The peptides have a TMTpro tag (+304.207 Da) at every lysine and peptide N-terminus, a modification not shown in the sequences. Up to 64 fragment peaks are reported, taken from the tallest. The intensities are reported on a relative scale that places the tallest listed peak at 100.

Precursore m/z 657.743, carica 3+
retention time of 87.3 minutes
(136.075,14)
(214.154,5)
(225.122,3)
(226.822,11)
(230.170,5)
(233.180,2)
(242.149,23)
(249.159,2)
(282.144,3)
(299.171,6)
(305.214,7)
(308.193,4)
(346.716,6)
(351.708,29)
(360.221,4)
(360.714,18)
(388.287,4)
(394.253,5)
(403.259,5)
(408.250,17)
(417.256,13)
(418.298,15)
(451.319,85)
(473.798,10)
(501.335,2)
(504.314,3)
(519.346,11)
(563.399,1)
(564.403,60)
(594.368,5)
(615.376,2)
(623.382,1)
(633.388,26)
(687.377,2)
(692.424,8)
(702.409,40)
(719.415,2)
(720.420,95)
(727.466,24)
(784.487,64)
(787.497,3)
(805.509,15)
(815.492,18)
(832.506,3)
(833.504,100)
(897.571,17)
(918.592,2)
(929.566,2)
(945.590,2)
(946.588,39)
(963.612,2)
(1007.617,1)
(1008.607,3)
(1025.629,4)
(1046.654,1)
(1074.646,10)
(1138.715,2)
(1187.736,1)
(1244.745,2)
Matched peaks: 451.32 is y1 +K; 564.40 is y2 +L; 727.47 is y3 +Y; 784.49 is y4 +G; 897.57 is y5 +L; 1025.63 is y6 +Q; 1138.72 is y7 +I; 418.30 is b1 +L; 519.35 is b2 +T; 633.39 is b3 +N; 720.42 is b4 +S; 833.50 is b5 +I; 946.59 is b6 +I; 1074.65 is b7 +Q; 1187.74 is b8 +L; 1244.75 is b9 +G; 1008.61 is y6-NH3; 501.34 is b2-H2O; 615.38 is b3-H2O; 702.41 is b4-H2O; 815.49 is b5-H2O; 929.57 is b6-NH3; 692.42 is a4; 805.51 is a5; 918.59 is a6; 1046.65 is a7; 214.15 is internal IQ-CO; 242.15 is internal IQ; 299.17 is internal QLG; 136.08 is Y immonium; 305.21 is cleaved tag
Proposed peptides: {"LTNSIIQLGYLK": 0.99}
Mods: only the fixed ones
Monoisotopic mass: 1970.2061 Da
Bonds covered: 11 of 11
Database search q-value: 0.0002
Protein: Type IV pilus biogenesis protein PilB (pilB, Q6MMW4)
Observed mass: 1970.207 Da
Residues whose order the peaks leave open: none

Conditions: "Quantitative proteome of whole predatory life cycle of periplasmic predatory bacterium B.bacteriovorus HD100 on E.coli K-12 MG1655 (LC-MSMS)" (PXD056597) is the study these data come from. The sample originates from Bdellovibrio bacteriovorus HD100. Enzyme: trypsin. Note that the instrument was Orbitrap Fusion Lumos.